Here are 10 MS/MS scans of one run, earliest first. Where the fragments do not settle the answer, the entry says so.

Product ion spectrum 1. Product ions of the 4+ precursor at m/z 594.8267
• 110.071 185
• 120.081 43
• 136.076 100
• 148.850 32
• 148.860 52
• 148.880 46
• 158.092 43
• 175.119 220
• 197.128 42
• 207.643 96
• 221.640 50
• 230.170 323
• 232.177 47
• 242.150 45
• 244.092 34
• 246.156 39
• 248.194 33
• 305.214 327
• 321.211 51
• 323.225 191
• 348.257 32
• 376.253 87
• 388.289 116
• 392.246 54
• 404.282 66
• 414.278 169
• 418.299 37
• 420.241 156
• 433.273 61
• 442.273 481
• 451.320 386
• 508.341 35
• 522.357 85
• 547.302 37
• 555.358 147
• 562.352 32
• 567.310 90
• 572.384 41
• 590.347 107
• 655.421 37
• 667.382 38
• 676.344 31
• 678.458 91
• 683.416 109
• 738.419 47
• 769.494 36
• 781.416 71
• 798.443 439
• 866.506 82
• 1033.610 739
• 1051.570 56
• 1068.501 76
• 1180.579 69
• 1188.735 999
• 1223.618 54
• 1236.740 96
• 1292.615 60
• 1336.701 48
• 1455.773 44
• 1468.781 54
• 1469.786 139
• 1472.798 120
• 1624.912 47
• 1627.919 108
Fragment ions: y1 = 451.320, y3 = 678.458, y6 = 1051.570, y8 = 1223.618, y9 = 1336.701, b1 = 442.273, b1(2+) = 221.640, b2 = 555.358, b3 = 683.416, b4 = 798.443, b4-NH3 = 781.416, a1 = 414.278, a3 = 655.421, imm(H) = 110.071, intact tag = 305.214
Match: (tmtpro)-HLQDLQLGDEEDARK(tmtpro) selected as M+1
Estimated confidence: probable, 95%
Measured neutral mass: 2375.278 Da (M+1 peak)

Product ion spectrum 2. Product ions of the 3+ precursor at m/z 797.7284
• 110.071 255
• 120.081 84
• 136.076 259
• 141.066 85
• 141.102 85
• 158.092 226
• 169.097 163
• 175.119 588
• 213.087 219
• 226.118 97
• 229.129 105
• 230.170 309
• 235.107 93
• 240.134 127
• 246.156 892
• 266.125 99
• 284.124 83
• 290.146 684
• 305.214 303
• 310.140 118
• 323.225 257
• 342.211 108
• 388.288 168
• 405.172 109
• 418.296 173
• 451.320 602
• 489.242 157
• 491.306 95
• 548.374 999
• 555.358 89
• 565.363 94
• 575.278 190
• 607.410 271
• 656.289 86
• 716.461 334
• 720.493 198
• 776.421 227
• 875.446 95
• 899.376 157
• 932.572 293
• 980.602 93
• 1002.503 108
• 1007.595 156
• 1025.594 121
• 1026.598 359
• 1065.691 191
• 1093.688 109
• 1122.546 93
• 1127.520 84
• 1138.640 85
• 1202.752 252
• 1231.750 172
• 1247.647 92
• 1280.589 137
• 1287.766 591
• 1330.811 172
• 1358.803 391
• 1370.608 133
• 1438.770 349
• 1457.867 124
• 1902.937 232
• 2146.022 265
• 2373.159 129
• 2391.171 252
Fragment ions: y1 = 175.119, y2 = 246.156, y4 = 489.242, y9 = 1122.546, b4 = 776.421, b14 = 1902.937, b16 = 2146.022, y1-NH3 = 158.092, y2-NH3 = 229.129, parent = 2391.171, imm(Y) = 136.076, intact tag = 305.214
Match: (tmtpro)-RAEDGSVIDYELIDQDAR, carrying a sodium ion in place of a proton (+21.982 Da) at an undetermined site
Estimated confidence: uncertain, 40%
Measured neutral mass: 2390.163 Da

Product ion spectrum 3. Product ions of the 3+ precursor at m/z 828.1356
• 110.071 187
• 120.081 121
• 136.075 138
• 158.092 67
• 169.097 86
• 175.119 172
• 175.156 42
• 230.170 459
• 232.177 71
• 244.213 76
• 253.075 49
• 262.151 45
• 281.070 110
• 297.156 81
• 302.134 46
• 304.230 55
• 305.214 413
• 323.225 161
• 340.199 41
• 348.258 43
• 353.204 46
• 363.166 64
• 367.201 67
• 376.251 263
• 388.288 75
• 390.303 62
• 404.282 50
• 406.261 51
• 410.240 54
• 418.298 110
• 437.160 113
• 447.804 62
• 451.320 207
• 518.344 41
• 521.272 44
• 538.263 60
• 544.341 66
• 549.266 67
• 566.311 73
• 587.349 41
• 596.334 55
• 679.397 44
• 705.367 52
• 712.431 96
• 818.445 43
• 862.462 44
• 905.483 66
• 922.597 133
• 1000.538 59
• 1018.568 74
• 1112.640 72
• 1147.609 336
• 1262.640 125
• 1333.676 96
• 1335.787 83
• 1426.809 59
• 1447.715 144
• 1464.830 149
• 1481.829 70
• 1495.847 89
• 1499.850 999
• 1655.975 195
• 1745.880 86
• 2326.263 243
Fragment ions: y5 = 549.266, y6 = 705.367, y7 = 818.445, y8 = 905.483, y9 = 1018.568, y10 = 1147.609, y11 = 1262.640, y12 = 1333.676, y13 = 1447.715, y16 = 1745.880, b3 = 922.597, b4(2+) = 518.344, b7 = 1335.787, b8 = 1464.830, y3-H2O = 363.166, internal PAQ = 297.156, imm(F) = 120.081, intact tag = 305.214
Match: (tmtpro)-K(tmtpro)GQLNADEISLRPAQSF
Estimated confidence: secure, 99%
Error: +0.5 ppm | Measured neutral mass: 2481.385 Da

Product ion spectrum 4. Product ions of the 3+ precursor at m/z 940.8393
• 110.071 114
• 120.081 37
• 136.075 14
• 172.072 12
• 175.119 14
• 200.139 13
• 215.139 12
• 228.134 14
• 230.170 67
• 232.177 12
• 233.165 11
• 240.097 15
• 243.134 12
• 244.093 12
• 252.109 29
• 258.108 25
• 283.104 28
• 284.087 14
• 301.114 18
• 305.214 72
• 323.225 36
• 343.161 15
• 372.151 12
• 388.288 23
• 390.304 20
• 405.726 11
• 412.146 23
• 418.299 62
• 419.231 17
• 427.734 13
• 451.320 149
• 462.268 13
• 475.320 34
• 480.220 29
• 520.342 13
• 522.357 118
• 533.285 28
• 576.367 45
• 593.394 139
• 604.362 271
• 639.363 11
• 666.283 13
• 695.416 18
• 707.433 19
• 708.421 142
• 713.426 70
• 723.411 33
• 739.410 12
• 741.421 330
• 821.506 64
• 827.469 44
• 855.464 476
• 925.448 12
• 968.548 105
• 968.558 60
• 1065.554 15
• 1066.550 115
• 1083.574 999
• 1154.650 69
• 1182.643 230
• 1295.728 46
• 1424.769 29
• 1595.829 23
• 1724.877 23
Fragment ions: y1 = 451.320, y2 = 522.357, y3 = 593.394, y4 = 708.421, y5 = 821.506, b1 = 418.299, b2 = 475.320, b3 = 604.362, b4 = 741.421, b5 = 855.464, b6 = 968.548, b7 = 1083.574, b8 = 1182.643, b9 = 1295.728, b10 = 1424.769, b12 = 1595.829, b13 = 1724.877, b4-H2O = 723.411, b5-H2O(2+) = 419.231, b7-H2O = 1065.554, b7-NH3 = 1066.550, b7-H2O(2+) = 533.285, b9-H2O(2+) = 639.363, a1 = 390.304, a3 = 576.367, a4 = 713.426, a5 = 827.469, a8 = 1154.650, internal GN = 172.072, internal NI-CO = 200.139, internal LE-CO = 215.139, internal NI = 228.134, internal EQ-H2O = 240.097, internal LE = 243.134, internal NE = 244.093, internal HN = 252.109, internal EQ = 258.108, internal EGN-H2O = 283.104, internal EGN = 301.114, internal NID = 343.161, internal NEQ = 372.151, internal HNID = 480.220, imm(H) = 110.071, imm(F) = 120.081, intact tag = 305.214
Match: (tmtpro)-LGEHNIDVLEGNEQFIN(deam)AAK(tmtpro)
Estimated confidence: secure, 99%
Error: +0.4 ppm | Measured neutral mass: 2819.496 Da

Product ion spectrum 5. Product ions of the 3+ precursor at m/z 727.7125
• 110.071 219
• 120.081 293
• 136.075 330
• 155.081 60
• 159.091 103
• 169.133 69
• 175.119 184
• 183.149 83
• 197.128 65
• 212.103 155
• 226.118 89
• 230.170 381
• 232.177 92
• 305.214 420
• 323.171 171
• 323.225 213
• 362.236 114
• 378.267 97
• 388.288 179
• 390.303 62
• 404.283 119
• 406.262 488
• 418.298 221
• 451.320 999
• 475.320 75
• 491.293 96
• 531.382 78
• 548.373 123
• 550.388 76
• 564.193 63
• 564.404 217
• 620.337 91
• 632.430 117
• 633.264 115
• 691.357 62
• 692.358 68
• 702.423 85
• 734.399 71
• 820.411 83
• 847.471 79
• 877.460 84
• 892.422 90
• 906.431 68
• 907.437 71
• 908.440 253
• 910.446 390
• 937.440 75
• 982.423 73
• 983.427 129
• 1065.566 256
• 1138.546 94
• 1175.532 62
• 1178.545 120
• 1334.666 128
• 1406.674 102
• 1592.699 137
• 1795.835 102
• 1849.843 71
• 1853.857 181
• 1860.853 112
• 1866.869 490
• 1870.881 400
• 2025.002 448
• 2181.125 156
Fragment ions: y1 = 451.320, y2 = 548.373, y10 = 1334.666, b1 = 491.293, b2 = 620.337, b4 = 847.471, b7 = 1138.546, b8-NH3 = 1178.545, parent = 2181.125, imm(F) = 120.081, imm(Y) = 136.075, imm(W) = 159.091, intact tag = 305.214
Match: (tmtpro)-WELNPGDGAFYGPK(tmtpro) with a sodium ion in place of a proton (+21.982 Da); the site is not settled
Estimated confidence: uncertain, 40%
Measured neutral mass: 2180.116 Da

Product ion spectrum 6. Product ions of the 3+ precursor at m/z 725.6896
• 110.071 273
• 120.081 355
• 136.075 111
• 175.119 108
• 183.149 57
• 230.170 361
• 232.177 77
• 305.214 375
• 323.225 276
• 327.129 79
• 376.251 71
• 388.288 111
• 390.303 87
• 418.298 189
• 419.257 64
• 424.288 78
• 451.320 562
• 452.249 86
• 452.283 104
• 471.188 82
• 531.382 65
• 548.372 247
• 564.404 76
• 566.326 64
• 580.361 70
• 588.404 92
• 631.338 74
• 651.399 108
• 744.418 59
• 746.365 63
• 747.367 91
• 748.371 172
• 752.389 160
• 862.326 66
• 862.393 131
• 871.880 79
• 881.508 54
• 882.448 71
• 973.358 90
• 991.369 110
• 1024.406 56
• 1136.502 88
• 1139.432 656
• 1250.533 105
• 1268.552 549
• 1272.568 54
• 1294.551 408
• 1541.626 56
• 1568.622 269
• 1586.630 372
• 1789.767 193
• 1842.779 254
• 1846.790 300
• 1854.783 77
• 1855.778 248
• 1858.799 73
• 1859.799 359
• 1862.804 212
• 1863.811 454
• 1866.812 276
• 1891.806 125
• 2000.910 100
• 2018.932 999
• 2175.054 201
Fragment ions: y1 = 451.320, y2 = 580.361, y3 = 651.399, y5 = 881.508, y12(2+) = 862.393, b1 = 452.283, b2 = 566.326, b4 = 752.389, b8 = 1294.551, a1 = 424.288, parent = 2175.054, imm(F) = 120.081, intact tag = 305.214
Match: (tmtpro)-FNADEFEDMVAEK(tmtpro) plus a sodium ion in place of a proton (+21.982 Da), site not determined
Estimated confidence: probable, 90%
Measured neutral mass: 2174.047 Da

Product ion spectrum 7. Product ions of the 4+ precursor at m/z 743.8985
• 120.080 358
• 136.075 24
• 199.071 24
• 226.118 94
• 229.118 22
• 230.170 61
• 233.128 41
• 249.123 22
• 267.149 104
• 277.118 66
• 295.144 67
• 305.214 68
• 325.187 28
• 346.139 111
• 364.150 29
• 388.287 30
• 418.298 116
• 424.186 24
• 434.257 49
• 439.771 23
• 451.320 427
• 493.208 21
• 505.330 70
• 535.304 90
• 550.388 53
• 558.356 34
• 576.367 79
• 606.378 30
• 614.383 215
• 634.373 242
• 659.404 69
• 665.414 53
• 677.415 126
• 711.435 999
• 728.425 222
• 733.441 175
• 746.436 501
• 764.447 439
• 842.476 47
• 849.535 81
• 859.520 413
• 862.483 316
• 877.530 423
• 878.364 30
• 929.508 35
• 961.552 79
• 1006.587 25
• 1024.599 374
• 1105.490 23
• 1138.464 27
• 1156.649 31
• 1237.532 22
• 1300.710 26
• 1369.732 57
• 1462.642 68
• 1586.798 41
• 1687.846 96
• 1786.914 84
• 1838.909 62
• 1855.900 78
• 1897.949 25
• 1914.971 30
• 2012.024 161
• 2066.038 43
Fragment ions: y1 = 451.320, y2 = 550.388, y3 = 665.414, y11 = 1586.798, y12 = 1687.846, y13 = 1786.914, y14 = 1914.971, y15 = 2012.024, b1 = 434.257, b2 = 535.304, b3 = 634.373, b4 = 733.441, b5 = 862.483, b6 = 961.552, b13 = 1838.909, b16 = 2066.038, y14-NH3 = 1897.949, a3 = 606.378, internal VPQ = 325.187, intact tag = 305.214
Match: (tmtpro)-ETVVEVPQVTWEDIGGLEDVK(tmtpro) with a sodium ion in place of a proton (+21.982 Da) (unlocalised)
Estimated confidence: probable, 90%
Measured neutral mass: 2971.565 Da

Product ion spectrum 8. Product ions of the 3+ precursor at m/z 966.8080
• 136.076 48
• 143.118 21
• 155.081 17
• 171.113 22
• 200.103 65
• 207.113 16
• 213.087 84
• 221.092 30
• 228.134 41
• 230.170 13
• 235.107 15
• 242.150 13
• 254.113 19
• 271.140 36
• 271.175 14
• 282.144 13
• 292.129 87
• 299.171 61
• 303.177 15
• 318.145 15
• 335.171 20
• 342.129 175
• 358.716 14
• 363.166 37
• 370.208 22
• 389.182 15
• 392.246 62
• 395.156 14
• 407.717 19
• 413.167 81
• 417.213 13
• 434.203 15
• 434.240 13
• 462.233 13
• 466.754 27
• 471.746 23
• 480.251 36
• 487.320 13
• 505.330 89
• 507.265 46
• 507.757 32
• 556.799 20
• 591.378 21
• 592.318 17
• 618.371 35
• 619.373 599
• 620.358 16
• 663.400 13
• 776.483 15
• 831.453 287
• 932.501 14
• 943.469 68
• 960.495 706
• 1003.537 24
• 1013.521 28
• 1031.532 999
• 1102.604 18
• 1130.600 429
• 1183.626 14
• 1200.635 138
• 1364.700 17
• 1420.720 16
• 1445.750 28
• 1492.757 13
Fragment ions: y2 = 303.177, b1 = 392.246, b2 = 505.330, b4 = 663.400, b5 = 776.483, b2-H2O = 487.320
Match: (tmtpro)-SISALC(cam)EATGADVEEVATAIGMDQR
Estimated confidence: uncertain, 55%
Measured neutral mass: 2897.402 Da

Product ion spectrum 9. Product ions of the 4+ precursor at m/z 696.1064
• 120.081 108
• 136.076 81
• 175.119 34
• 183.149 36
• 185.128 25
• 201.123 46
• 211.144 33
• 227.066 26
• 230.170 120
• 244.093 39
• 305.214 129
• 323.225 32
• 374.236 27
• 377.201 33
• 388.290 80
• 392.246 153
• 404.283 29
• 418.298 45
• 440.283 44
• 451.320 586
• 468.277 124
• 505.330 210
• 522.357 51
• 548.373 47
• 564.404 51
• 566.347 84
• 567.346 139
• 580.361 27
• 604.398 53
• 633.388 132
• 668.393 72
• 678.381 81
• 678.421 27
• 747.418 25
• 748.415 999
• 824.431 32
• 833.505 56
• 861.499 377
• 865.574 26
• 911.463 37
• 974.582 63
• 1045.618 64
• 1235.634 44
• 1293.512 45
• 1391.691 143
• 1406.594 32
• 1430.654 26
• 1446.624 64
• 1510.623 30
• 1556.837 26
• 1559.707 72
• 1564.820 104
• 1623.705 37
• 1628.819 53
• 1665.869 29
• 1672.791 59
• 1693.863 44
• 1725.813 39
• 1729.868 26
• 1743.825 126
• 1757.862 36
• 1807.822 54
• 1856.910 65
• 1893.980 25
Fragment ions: y1 = 451.320, y2 = 566.347, y4 = 824.431, y5 = 911.463, y10 = 1510.623, y11 = 1623.705, y13 = 1807.822, b1 = 392.246, b2 = 505.330, b3 = 633.388, b4 = 748.415, b5 = 861.499, b6 = 974.582, b7 = 1045.618, b13 = 1757.862, y10-CH4SO = 1446.624, y11-CH4SO = 1559.707, y12-CH4SO = 1672.791, y13-CH4SO = 1743.825, y14-CH4SO = 1856.910, b13-CH4SO = 1693.863, b15-CH4SO = 1893.980, a5 = 833.505, a13 = 1729.868, internal IA = 185.128, internal LS = 201.123, internal QD = 244.093, intact tag = 305.214
Match: (tmtpro)-SLQDIIAILGM(ox)DELSEEDK(tmtpro), carrying a calcium ion in place of two protons (+37.947 Da) at an undetermined site
Estimated confidence: probable, 90%
Measured neutral mass: 2780.396 Da

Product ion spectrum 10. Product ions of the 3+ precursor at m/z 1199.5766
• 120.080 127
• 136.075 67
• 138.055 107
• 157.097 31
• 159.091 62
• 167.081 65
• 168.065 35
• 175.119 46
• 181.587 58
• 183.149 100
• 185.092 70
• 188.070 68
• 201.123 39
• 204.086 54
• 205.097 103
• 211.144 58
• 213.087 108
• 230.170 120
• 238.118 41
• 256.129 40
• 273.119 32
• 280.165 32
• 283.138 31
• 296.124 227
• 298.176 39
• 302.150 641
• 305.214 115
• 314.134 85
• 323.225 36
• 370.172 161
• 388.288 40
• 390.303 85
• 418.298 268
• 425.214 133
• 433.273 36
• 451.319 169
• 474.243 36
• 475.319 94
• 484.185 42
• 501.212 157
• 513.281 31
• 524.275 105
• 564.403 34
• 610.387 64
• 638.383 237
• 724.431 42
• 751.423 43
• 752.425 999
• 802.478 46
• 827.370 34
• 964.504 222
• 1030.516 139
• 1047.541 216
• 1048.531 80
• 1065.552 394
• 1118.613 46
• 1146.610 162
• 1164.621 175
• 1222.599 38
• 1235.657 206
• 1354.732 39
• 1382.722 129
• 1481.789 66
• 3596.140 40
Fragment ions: y1 = 205.097, y2 = 302.150, b1 = 418.298, b2 = 475.319, b3 = 638.383, b4 = 752.425, b6 = 964.504, b7 = 1065.552, b8 = 1164.621, b9 = 1235.657, b10 = 1382.722, b11 = 1481.789, b7-H2O = 1047.541, b7-NH3 = 1048.531, b8-H2O = 1146.610, a1 = 390.303, a3 = 610.387, a4 = 724.431, a10 = 1354.732, internal PS-CO = 157.097, internal PS-H2O = 167.081, internal PI-CO = 183.149, internal PS = 185.092, internal TV = 201.123, internal PI = 211.144, internal PD = 213.087, internal PSA-H2O = 238.118, internal PSA = 256.129, internal SAN = 273.119, internal PIS-H2O = 280.165, internal PDT-H2O = 296.124, internal PIS = 298.176, internal PDT = 314.134, internal PSAN = 370.172, internal PSANM = 501.212, imm(F) = 120.080, imm(Y) = 136.075, imm(W) = 159.091, intact tag = 305.214
Match: (tmtpro)-IGYNPDTVAFVPISGWNGDNMLEPSANMPW
Estimated confidence: probable, 90%
Error: +0.1 ppm | Measured neutral mass: 3595.708 Da

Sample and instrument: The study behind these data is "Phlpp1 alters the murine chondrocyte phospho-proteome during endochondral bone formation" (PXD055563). Sample organism: Mus musculus. Conditions of this sample: material: chondrocytes; extract: total protein (unenriched); fraction: 08. The proteins were cleaved with trypsin. The experiment used Orbitrap Fusion Lumos as its mass spectrometer.